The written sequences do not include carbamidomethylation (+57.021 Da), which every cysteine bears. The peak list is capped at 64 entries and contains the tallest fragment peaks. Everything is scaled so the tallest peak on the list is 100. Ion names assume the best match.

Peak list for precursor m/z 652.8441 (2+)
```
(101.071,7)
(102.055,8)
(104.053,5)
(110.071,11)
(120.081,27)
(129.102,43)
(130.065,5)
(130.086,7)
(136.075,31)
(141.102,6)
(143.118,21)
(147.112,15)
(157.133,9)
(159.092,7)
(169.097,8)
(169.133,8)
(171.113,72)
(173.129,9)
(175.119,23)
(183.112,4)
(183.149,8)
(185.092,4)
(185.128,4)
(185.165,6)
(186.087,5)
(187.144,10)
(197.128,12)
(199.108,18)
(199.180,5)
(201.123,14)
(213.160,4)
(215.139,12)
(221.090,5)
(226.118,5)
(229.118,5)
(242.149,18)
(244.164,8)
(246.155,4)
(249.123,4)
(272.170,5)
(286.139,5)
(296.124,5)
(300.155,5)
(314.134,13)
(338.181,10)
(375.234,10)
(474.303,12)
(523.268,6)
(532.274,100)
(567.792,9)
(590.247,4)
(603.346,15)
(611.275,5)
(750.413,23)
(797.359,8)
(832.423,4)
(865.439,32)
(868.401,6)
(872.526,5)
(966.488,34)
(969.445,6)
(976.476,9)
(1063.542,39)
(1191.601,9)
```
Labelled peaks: y1 at 175.119; y3 at 375.234; y4 at 474.303; y5 at 603.346; y6 at 750.413; y7 at 865.439; y8 at 966.488; y9 at 1063.542; y9++ at 532.274; y10++ at 567.792; y11 at 1191.601; b2 at 171.113; b3 at 242.149; y9-H2O++ at 523.268; a2 at 143.118; internal AP-CO at 141.102; internal AP at 169.097; internal VT-CO at 173.129; internal VT-H2O at 183.112; internal PT at 199.108; internal VT at 201.123; internal GAP at 226.118; internal EV at 229.118; internal PTD-H2O at 296.124; internal PTD at 314.134; internal PTDFE at 590.247; imm E at 102.055; imm F at 120.081
Candidate: LGAPTDFEVTVR - very high, 99%
PTMs: none
Calculated mass: 1303.6772 Da
Precursor error: -2.7 ppm
Bond coverage: 10 of 11
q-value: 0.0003
Neutral mass: 1303.674 Da
Residues the ladder does not order: T10-V11

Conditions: Digestion protease: trypsin.